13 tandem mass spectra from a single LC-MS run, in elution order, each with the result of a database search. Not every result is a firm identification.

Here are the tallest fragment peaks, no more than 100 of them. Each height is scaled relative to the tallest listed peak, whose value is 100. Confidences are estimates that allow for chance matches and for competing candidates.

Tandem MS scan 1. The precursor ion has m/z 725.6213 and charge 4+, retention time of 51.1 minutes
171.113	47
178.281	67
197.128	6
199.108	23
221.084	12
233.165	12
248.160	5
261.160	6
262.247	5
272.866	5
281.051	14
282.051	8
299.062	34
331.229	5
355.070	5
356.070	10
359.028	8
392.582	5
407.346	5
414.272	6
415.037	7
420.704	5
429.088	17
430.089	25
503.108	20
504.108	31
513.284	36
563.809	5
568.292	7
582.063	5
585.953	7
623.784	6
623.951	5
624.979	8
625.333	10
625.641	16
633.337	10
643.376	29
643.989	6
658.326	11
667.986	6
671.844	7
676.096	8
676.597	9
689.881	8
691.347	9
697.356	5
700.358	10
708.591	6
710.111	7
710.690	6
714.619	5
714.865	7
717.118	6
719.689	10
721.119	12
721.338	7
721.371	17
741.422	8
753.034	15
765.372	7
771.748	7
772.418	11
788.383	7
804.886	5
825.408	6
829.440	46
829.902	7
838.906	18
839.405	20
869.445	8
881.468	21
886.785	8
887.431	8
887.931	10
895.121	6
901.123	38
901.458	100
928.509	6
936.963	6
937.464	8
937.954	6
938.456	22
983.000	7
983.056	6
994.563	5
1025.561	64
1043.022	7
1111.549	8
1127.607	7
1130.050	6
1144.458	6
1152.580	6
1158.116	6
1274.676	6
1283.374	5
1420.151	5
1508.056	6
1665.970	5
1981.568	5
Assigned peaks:
y2 248.160
y6 643.376
y7 772.418
y8 829.440
y9 928.509
y10 1025.561
y10++ 513.284
y11++ 563.809
y25+++ 901.123
y25++++ 676.096
y26++++ 700.358
b2 199.108
b16++ 887.431
b17++ 937.954
b17+++ 625.641
b21+++ 753.034
b15-H2O++ 804.886
a2 171.113
precursor-H2O++++ 721.119
precursor-H2O++++ iso1 721.371
b16++ iso1 887.931
y25+++ iso1 901.458
Possible identities:
1. TPPGNIVHTGDFKFDFTPVGEPANLTK, 90%
PTMs: none | Theoretical neutral mass: 2898.4552 Da | Mass error: +0.3 ppm

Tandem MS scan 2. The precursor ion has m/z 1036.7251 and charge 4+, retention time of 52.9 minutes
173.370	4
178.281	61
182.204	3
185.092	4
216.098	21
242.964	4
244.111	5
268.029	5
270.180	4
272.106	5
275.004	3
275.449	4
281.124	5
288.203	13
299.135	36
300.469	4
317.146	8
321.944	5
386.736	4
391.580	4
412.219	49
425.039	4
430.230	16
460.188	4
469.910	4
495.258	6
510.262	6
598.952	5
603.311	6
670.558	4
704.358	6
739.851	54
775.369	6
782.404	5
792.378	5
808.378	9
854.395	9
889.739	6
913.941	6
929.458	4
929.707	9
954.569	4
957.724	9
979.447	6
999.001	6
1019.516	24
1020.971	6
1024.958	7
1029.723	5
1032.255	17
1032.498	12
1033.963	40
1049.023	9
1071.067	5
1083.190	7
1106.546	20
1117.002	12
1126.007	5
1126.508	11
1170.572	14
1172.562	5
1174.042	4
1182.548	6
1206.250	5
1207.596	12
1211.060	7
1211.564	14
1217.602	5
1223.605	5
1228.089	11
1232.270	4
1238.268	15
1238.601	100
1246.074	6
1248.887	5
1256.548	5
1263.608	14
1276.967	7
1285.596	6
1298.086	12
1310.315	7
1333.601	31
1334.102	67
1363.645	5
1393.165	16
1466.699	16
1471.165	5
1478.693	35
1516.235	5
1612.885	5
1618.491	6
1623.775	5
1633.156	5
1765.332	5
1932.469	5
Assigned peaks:
y2 288.203
y5 603.311
y6 704.358
y9 1019.516
y9++ 510.262
y10 1106.546
y11 1207.596
y13 1478.693
y13++ 739.851
y14++ 775.369
b8 979.447
b10 1256.548
b12 1466.699
b17++ 1033.963
b19++ 1126.007
b20++ 1182.548
b21++ 1211.060
b22++ 1298.086
b23++ 1333.601
b17-H2O++ 1024.958
b19-H2O++ 1117.002
b20-NH3++ 1174.042
internal-PC[+71.0371]TS 460.188
b19++ iso1 1126.508
b21++ iso1 1211.564
b23++ iso1 1334.102
Possible identities:
1. YTSRNELDYNPLHDQGYPSIGC[+71.0371]APC[+71.0371]TSPAFTAEDLR, 90%

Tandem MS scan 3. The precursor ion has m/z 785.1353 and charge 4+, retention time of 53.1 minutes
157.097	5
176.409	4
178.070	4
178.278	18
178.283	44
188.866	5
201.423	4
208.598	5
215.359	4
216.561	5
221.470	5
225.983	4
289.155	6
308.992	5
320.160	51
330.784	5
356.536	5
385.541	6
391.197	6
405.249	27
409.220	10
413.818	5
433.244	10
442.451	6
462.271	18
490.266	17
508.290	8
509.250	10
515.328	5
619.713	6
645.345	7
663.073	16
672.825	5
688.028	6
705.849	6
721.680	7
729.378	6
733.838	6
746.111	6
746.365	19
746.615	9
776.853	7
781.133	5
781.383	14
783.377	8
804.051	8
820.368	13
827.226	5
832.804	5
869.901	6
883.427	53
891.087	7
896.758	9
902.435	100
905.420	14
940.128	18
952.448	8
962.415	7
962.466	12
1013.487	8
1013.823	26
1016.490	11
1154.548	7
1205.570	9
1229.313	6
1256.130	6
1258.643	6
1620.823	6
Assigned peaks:
y3 409.220
y4 508.290
y5 645.345
y9 1016.490
y13++ 776.853
y14++ 820.368
y15++ 869.901
y16++ 905.420
y20++ 1154.548
y24+++ 883.427
y26+++ 940.128
y27++++ 746.111
y28+++ 1013.487
b2 157.097
b3 320.160
b4 433.244
b5 490.266
a4 405.249
a5 462.271
internal-GYLG 391.197
y27++++ iso1 746.365
y27++++ iso2 746.615
y28+++ iso1 1013.823
Possible identities:
1. VGYLGPAATFTHLAVSSC[+71.0371]FQNGAEHVAYR, 90%

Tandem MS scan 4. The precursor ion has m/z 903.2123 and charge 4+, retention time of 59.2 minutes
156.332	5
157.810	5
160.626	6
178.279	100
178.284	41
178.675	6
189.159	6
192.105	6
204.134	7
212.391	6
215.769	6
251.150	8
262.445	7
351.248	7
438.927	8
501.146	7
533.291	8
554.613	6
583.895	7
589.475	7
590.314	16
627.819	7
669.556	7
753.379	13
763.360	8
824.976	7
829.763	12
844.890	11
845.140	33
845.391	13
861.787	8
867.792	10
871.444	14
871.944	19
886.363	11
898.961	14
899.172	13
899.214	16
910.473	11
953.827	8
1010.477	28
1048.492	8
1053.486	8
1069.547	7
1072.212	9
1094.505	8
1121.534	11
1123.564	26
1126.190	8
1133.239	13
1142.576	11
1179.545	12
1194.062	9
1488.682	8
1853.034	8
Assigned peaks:
y2 204.134
y5 533.291
y6 590.314
y7 753.379
y9 1010.477
y10 1123.564
b23+++ 829.763
b25+++ 910.473
precursor-NH3++++ 898.961
precursor-NH3++++ iso1 899.214
Possible identities:
1. LTANQNLM(ox)IANVSSDKKEEISALIEQYGLTDGK, 60%
2. anything else, 40%

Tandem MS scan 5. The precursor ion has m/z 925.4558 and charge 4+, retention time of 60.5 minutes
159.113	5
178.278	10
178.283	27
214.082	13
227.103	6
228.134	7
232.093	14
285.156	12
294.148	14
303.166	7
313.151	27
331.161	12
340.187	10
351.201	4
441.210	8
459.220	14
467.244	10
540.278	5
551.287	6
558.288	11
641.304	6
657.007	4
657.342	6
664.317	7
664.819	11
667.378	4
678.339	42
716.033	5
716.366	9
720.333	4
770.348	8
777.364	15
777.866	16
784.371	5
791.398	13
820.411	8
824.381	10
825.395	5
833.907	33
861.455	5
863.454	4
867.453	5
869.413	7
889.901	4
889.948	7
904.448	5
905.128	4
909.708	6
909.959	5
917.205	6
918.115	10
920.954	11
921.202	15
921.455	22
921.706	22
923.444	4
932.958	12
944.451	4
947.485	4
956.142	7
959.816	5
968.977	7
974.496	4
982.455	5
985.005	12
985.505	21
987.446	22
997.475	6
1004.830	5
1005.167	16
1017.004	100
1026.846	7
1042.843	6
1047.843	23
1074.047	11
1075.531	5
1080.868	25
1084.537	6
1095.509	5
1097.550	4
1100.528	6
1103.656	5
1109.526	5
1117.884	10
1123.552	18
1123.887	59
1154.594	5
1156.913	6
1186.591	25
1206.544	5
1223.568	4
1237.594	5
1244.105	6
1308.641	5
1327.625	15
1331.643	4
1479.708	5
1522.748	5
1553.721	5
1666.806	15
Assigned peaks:
y2 294.148
y5 551.287
y8 824.381
y9 987.446
y10 1100.528
y11 1237.594
y13 1479.708
y16++ 904.448
y17++ 932.958
y19++ 1017.004
y19+++ 678.339
y20+++ 716.033
y22++ 1186.591
y22+++ 791.398
y23++ 1244.105
y25+++ 918.115
y27+++ 1004.830
y28+++ 1047.843
y29+++ 1080.868
y30+++ 1123.552
b3 232.093
b4 331.161
b5 459.220
b6 558.288
b9 947.485
b10 1084.537
b12 1327.625
b12++ 664.317
b14 1553.721
b14++ 777.364
b15 1666.806
b15++ 833.907
y9-CH4SO 923.444
y19-CH4SO++ 985.005
y22-CH4SO++ 1154.594
b3-H2O 214.082
b4-H2O 313.151
b5-H2O 441.210
b6-H2O 540.278
b15-NH3++ 825.395
a4 303.166
precursor-H2O++++ 920.954
precursor-NH3++++ 921.202
internal-PE 227.103
internal-VQ 228.134
internal-PEL 340.187
b12++ iso1 664.819
y20+++ iso1 716.366
b14++ iso1 777.866
precursor-NH3++++ iso1 921.455
precursor-NH3++++ iso2 921.706
y19-CH4SO++ iso1 985.505
y27+++ iso1 1005.167
y30+++ iso1 1123.887
Possible identities:
1. SGSVQVEFLHQDPELPAGQTVLEHIYSGESAVM(ox)K, 99%
PTMs: oxidation on M33 | Theoretical neutral mass: 3697.7934 Da | Mass error: +0.2 ppm

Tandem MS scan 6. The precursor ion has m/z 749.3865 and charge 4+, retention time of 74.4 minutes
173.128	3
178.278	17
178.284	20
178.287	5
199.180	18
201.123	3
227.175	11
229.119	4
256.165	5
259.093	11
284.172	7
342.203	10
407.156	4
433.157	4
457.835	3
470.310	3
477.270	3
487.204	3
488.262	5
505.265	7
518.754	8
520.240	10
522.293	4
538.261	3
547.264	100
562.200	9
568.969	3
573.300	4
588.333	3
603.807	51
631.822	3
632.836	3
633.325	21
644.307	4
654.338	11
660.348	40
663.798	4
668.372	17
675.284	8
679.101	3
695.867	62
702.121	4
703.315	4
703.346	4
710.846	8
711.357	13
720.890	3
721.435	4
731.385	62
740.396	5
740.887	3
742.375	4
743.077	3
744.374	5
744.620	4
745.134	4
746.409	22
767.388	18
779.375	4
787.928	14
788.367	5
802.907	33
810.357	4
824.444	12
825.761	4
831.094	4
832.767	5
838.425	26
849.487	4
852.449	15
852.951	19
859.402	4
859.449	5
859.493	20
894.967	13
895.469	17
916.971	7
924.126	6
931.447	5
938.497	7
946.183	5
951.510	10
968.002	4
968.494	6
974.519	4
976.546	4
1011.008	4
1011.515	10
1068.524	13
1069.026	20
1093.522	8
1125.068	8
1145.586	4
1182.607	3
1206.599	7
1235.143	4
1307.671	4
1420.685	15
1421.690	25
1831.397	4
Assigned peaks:
y2 284.172
y6 668.372
y9++ 518.754
y10 1093.522
y10++ 547.264
y11 1206.599
y11++ 603.807
y12++ 660.348
y13++ 695.867
y14++ 731.385
y15++ 787.928
y16++ 852.449
y17++ 916.971
y19++ 1011.008
y20++ 1068.524
y21++ 1125.068
b2 227.175
b3 342.203
b4 505.265
b5 633.325
b6 746.409
b7 859.493
b8 974.519
b12 1420.685
y10-H2O++ 538.261
a2 199.180
a4 477.270
precursor-NH3++++ 745.134
internal-SI-CO 173.128
internal-SI 201.123
internal-ID 229.119
internal-LAA 256.165
internal-EE 259.093
internal-DYQ 407.156
internal-DSTE 433.157
internal-IDYQ 520.240
y16++ iso1 852.951
y20++ iso1 1069.026
b12 iso1 1421.690
Possible identities:
1. LIDYQLIDSTEELAAILGC[+71.0371]GHPSSIHK, 90%

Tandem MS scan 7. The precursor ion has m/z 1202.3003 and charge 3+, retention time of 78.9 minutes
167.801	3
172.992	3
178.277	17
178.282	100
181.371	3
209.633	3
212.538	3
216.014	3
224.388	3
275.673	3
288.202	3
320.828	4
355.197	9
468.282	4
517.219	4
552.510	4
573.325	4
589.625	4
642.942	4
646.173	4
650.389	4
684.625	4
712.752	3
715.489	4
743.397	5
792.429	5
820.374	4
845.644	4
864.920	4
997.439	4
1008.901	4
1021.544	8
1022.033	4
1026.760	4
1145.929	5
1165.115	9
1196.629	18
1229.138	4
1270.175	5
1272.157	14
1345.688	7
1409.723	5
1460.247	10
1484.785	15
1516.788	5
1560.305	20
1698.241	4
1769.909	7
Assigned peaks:
y2 288.202
y13 1484.785
y14++ 792.429
y16 1769.909
y24++ 1272.157
y25++ 1345.688
y26++ 1409.723
y27++ 1460.247
y28++ 1516.788
y29++ 1560.305
b6 573.325
b4-H2O 355.197
b5-H2O 468.282
precursor-NH3+++ 1196.629
Possible identities:
1. GITTISLTQFSQTSVSALADVPLYTAHSNEALIR, 90%
PTMs: none | Theoretical neutral mass: 3603.8784 Da | Mass error: +0.2 ppm

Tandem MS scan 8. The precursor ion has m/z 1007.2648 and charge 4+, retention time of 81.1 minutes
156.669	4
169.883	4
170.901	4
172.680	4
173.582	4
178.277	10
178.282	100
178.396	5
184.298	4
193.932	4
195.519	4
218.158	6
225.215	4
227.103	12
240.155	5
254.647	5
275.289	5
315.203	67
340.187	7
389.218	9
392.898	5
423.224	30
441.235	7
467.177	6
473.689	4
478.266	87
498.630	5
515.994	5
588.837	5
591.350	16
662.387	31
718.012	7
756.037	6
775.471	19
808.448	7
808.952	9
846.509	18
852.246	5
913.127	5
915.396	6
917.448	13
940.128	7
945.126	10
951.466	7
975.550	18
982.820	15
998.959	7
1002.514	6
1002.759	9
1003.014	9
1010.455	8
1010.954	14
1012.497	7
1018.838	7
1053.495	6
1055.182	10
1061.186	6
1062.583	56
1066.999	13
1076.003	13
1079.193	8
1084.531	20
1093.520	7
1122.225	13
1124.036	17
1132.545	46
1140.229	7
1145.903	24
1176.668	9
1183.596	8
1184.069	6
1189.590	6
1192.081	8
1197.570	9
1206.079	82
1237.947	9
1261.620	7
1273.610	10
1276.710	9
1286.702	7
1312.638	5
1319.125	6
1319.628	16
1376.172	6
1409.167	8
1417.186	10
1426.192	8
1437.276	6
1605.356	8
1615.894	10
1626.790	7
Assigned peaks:
y3 315.203
y4 478.266
y5 591.350
y6 662.387
y7 775.471
y8 846.509
y9 975.550
y10 1062.583
y12 1276.710
y15 1615.894
y15++ 808.448
b11 1273.610
b19++ 1076.003
b20++ 1132.545
b21++ 1206.079
b23++ 1319.125
b24+++ 917.448
b25++ 1426.192
b29+++ 1084.531
b30+++ 1122.225
b31+++ 1145.903
b32+++ 1183.596
b33+++ 1237.947
b18-H2O++ 1010.455
b18-NH3++ 1010.954
b19-H2O++ 1066.999
b20-NH3++ 1124.036
b21-NH3++ 1197.570
b25-H2O++ 1417.186
precursor-H2O++++ 1002.759
precursor-NH3++++ 1003.014
internal-PE 227.103
internal-PEL 340.187
internal-PELT 441.235
y15++ iso1 808.952
b23++ iso1 1319.628
Possible identities:
1. QETIDHATYLTPNEHEASILFPELTISEALALYPAK, 90%
PTMs: none | Theoretical neutral mass: 4025.0310 Da | Mass error: -0.2 ppm

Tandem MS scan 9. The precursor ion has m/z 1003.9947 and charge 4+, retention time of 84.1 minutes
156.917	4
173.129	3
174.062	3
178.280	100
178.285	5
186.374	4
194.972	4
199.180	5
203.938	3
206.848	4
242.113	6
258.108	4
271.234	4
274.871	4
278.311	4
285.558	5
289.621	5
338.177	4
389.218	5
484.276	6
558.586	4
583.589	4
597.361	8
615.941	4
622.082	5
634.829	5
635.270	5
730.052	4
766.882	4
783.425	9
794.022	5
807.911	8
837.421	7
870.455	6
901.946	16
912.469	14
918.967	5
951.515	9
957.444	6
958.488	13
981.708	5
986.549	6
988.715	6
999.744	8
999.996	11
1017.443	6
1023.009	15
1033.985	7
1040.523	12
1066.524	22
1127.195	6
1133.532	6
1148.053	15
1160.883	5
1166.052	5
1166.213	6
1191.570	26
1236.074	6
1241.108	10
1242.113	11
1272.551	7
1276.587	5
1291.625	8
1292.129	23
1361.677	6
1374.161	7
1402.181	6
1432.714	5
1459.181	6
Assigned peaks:
y7 912.469
y9 1040.523
y15++ 837.421
y16++ 901.946
y17++ 958.488
y18++ 1023.009
y19++ 1066.524
y20++ 1148.053
y21++ 1191.570
y22++ 1241.108
y23++ 1291.625
b4 484.276
b5 597.361
b7 783.425
b8 870.455
b9-H2O 951.515
a2 199.180
precursor-NH3++++ 999.744
precursor-NH3++++ iso1 999.996
y23++ iso1 1292.129
Possible identities:
1. LLQEIDASVQNGYTVSYSELENYTAAIGAPIFNHER, 90%
PTMs: none | Theoretical neutral mass: 4011.9490 Da | Mass error: +0.2 ppm

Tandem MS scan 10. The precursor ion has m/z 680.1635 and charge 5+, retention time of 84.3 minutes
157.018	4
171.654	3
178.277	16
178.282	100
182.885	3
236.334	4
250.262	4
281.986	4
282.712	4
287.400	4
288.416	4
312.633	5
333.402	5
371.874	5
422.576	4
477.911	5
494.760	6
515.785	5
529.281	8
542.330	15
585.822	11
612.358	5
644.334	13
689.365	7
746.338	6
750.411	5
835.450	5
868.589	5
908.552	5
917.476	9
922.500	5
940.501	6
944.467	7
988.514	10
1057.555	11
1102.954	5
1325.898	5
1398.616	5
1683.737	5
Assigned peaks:
y5 542.330
y6 689.365
y8 917.476
y9 988.514
y9++ 494.760
y12++ 644.334
y14++ 750.411
b9 944.467
b10 1057.555
b10++ 529.281
b11++ 585.822
Possible identities:
1. TKNEADATILIGGGGLTGVELVGELADIM(ox)PNLAK, 90%
PTMs: oxidation on M29 | Theoretical neutral mass: 3395.7858 Da | Mass error: -1.4 ppm

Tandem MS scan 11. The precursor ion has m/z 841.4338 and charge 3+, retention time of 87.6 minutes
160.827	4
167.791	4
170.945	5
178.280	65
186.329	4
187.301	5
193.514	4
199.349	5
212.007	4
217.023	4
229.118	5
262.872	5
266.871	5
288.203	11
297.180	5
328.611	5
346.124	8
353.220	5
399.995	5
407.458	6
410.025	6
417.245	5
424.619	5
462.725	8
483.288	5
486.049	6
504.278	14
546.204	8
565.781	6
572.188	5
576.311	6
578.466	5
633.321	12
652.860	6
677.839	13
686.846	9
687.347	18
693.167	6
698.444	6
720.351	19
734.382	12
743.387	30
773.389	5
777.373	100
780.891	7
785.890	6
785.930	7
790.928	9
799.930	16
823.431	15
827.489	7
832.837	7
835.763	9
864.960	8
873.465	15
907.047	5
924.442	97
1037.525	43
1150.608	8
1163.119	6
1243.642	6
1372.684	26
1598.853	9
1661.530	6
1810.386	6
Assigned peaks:
y2 288.203
y3 417.245
y4 504.278
y5 633.321
y6 720.351
y7 777.373
y8 924.442
y8++ 462.725
y9 1037.525
y10 1150.608
b7 827.489
b11 1243.642
b12 1372.684
b12++ 686.846
b13++ 743.387
b14 1598.853
b14++ 799.930
b15++ 873.465
b3-H2O 353.220
b12-H2O++ 677.839
b13-H2O++ 734.382
b14-H2O++ 790.928
precursor-NH3+++ 835.763
internal-SEE 346.124
Possible identities:
1. EKLETLLSEEAELLFGSESELR, 99%
PTMs: none | Theoretical neutral mass: 2521.2799 Da | Mass error: -0.1 ppm

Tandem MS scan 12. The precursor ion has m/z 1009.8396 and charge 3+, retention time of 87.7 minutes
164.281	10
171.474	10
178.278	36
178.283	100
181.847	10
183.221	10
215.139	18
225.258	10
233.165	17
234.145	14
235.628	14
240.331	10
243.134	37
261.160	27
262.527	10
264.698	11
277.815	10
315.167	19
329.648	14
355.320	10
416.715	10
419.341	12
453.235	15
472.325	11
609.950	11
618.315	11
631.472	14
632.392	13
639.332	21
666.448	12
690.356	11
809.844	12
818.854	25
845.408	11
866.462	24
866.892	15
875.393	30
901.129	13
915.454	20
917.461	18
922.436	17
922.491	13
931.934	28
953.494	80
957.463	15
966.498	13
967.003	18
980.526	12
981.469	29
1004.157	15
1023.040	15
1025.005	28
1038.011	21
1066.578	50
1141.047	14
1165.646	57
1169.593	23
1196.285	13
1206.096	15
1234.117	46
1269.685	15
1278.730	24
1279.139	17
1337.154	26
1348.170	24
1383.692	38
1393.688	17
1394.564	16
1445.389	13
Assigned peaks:
y2 234.145
y5 639.332
y7 866.462
y8 953.494
y9 1066.578
y10 1165.646
y11 1278.730
y16++ 922.491
y21++ 1279.139
b2 243.134
b5 618.315
b13++ 818.854
b14++ 875.393
b15++ 931.934
b16++ 981.469
b17++ 1038.011
b4-H2O 453.235
b8-CH4SO 957.463
b13-H2O++ 809.844
a2 215.139
precursor-NH3+++ 1004.157
internal-LSN 315.167
Possible identities:
1. ELIDFQQM(ox)YHADELIVLSNIYELSK, 99%
PTMs: oxidation on M8 | Theoretical neutral mass: 3026.4947 Da | Mass error: +0.8 ppm

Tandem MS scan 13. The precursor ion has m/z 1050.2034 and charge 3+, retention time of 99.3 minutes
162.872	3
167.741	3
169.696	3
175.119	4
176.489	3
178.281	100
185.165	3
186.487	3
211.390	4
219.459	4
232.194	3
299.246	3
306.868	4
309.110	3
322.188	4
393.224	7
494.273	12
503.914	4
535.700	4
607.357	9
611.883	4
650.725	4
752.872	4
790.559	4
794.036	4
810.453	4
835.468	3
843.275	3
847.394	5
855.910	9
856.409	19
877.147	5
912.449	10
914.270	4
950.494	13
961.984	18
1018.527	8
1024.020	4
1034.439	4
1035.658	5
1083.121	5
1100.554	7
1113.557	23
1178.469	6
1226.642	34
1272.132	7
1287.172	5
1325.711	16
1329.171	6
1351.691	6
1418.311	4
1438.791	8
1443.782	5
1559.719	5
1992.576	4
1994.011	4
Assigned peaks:
y1 175.119
y2 322.188
y3 393.224
y4 494.273
y5 607.357
y7 835.468
y8 950.494
y9 1113.557
y10 1226.642
y11 1325.711
y12 1438.791
y23++ 1287.172
y24++ 1351.691
b16++ 855.910
b17++ 912.449
b18++ 961.984
b19++ 1018.527
b16-NH3++ 847.394
Possible identities:
1. EGFLEQVNELTHNAGALVIYDEVITAFR, 90%
PTMs: none | Theoretical neutral mass: 3147.5877 Da | Mass error: +0.2 ppm

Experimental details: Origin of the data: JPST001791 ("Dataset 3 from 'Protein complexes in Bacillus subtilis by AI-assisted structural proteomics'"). Biological source: Bacillus subtilis subsp. subtilis str. 168. In-cell crosslinking mass spectrometry with the cleavable crosslinker DSSO was used to map protein-protein interactions in Bacillus subtilis. For this dataset the soluble proteome of crosslinked cells was separated by protein size exclusion chromatography into pools, each digested, with crosslinked peptides enriched and fractionated by cation exchange and peptide size exclusion chromatography before LC-MS; results were used to validate AlphaFold-Multimer models. Sample details: strain: 168; material: cells, soluble proteome; treatment: in-cell crosslinking with DSSO; extract: crosslinked peptides enriched by cation exchange and size exclusion chromatography. enzyme=trypsin. These spectra were measured on Orbitrap Fusion Lumos.